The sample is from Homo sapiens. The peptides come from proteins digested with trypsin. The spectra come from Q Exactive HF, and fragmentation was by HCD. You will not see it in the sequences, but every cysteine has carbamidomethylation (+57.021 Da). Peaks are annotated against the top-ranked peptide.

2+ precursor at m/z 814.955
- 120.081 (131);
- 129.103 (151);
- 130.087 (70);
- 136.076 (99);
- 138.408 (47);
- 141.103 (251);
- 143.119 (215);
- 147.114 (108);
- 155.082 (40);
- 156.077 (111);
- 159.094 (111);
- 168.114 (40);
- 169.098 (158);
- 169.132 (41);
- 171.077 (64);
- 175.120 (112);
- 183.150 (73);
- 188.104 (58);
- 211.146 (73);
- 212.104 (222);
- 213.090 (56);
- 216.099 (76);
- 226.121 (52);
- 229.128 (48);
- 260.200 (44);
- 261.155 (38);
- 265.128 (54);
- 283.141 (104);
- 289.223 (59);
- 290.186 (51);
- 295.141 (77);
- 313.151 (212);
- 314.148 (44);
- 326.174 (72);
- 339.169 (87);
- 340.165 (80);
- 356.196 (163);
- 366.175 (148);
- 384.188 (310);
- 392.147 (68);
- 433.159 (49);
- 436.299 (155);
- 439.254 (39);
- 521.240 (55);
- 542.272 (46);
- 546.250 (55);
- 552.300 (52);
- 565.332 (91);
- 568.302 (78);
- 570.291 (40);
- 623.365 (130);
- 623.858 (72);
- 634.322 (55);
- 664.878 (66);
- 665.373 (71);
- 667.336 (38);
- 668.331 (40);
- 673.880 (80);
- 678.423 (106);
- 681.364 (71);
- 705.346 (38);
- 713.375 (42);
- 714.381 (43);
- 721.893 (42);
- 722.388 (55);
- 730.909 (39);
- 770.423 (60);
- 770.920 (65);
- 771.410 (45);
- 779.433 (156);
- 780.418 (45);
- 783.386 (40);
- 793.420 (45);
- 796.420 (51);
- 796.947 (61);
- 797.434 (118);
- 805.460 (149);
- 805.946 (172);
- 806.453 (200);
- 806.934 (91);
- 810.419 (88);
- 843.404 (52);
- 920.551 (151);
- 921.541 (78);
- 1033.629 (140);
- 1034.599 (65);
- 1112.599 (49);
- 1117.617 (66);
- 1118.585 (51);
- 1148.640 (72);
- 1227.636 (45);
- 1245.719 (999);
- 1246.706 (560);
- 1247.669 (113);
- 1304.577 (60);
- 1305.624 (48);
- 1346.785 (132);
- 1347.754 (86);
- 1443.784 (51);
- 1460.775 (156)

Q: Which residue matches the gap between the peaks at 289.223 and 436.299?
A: The gap comes to 147.076. The residue that fits is phenylalanine (F), residue mass 147.068.

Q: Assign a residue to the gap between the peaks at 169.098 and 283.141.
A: The observed gap, 114.043, agrees with the residue mass of asparagine (N), 114.043.

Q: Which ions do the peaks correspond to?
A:
  120.08 imm F
  129.10 y1-H2O+
  130.09 y1-NH3+
  141.10 a2+
  147.11 y1+
  169.10 b2+
  188.10 int(NT-CO)
  212.10 int(PN)
  213.09 int(PD)
  216.10 int(NT)
  265.13 b3-H2O+
  283.14 b3+
  289.22 y2+
  290.19 int(FK[+14.0157])
  295.14 int(PNT-H2O)
  313.15 int(PNT)
  326.17 int(PDI)
  356.20 a4+
  366.18 b4-H2O+
  384.19 b4+
  436.30 y3+
  439.25 int(PDIL)
  565.33 y4+
  568.30 int(PDILE)
  623.37 y10++
  664.88 y11-H2O++
  665.37 y11-NH3++
  673.88 y11++
  678.42 y5+
  721.89 y12-H2O++
  722.39 y12-NH3++
  730.91 y12++
  770.42 y13-H2O++
  770.92 y13-NH3++
  779.43 y13++
  805.95 precursor-H2O++
  806.45 precursor-H2O++ isotope
  920.55 y7+
  1033.63 y8+
  1148.64 y9+
  1245.72 y10+
  1443.78 y12-NH3+
  1460.78 y12+

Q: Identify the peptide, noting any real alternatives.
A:
- APNTPDILEIEFK[+14.0157]K (prob. 90%)

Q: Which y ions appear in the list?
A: y1, y2, y3, y4, y5, y7, y8, y9, y10, y11, y12 and y13.

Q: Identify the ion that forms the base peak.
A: The peak at m/z 1245.719 comes from y10+, that is, the last 10 residues (PDILEIEFKK), charge 1+.

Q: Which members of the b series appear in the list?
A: b2, b3 and b4.

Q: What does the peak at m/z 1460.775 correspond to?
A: m/z 1460.775 is due to y12+, that is, the last 12 residues (NTPDILEIEFKK), charge 1+.